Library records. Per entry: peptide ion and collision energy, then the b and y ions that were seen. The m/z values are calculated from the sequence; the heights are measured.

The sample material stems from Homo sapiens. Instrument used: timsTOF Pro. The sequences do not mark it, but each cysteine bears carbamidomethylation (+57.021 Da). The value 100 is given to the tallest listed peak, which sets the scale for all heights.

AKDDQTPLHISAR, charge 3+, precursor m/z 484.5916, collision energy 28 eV
333.188 81 y3
397.238 65 y7^2
446.272 100 y4
447.761 50 y8^2
569.304 70 y10^2
583.331 65 y5
626.818 52 y11^2
659.299 45 b6
696.415 24 y6
793.468 80 y7
869.436 53 b8
894.516 21 y8

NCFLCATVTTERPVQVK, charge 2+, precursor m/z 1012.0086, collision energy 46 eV
275.081 61 b2
374.240 12 y3
422.149 94 b3
473.308 51 y4
535.233 37 b4
570.361 43 y5
695.264 11 b5
726.462 48 y6
766.301 46 b6
867.349 29 b7
956.552 100 y8
966.417 23 b8
1057.600 28 y9
1156.668 26 y10
1257.716 24 y11
1328.753 64 y12
1453.656 11 b12
1488.784 11 y13

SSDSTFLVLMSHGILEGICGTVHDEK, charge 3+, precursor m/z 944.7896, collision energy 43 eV
290.098 50 b3
377.130 45 b4
391.182 30 y3
473.208 59 y8^2
478.178 93 b5
528.241 47 y4
529.750 29 y9^2
558.261 100 y10^2
622.782 50 y11^2
625.246 28 b6
627.310 79 y5
728.357 43 y6
738.330 27 b7
738.364 12 b14^2
785.379 25 y7
832.907 65 y15^2
837.399 66 b8
859.427 23 b16^2
876.423 57 y16^2
887.938 57 b17^2
941.943 45 y17^2
944.480 53 b18^2
945.409 11 y8
998.485 46 y18^2
1048.019 31 y19^2
1104.561 32 y20^2
1115.515 42 y10
1168.555 51 b11
1178.095 14 y21^2
1228.619 12 y22^2
1244.558 61 y11
1272.135 50 y23^2
1279.107 11 b24^2
1329.649 49 y24^2
1475.720 25 b14

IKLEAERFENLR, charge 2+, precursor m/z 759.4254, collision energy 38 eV
242.186 57 b2
355.270 93 b3
402.246 100 y3
484.313 57 b4
684.393 80 b6
963.501 22 y7
1343.732 72 b11

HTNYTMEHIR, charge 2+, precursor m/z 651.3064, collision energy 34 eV
239.114 55 b2
288.203 30 y2
353.157 27 b3
425.262 62 y3
516.220 41 b4
554.305 46 y4
617.268 29 b5
685.345 47 y5
748.308 21 b6
786.393 100 y6
877.351 18 b7
949.456 56 y7
1014.410 9 b8
1063.499 87 y8
1127.494 16 b9
1164.547 49 y9

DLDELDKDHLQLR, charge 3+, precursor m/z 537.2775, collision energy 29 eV
288.203 47 y2
344.145 11 b3
391.219 52 y6^2
416.262 62 y3
455.267 84 y7^2
473.188 40 b4
512.780 50 y8^2
529.346 37 y4
541.243 39 b9^2
569.322 100 y9^2
633.844 11 y10^2
661.815 48 b11^2
666.405 74 y5
691.357 63 y11^2
747.899 24 y12^2
781.432 25 y6
909.526 27 y7
944.421 42 b8
1024.553 11 y8
1137.637 12 y9

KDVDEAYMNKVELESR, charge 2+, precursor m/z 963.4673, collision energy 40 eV
262.151 100 y2
458.225 54 b4
504.278 40 y4
587.267 69 b5
658.304 48 b6
732.389 48 y6
952.408 54 b8
974.527 73 y8
1105.567 44 y9
1422.657 42 b12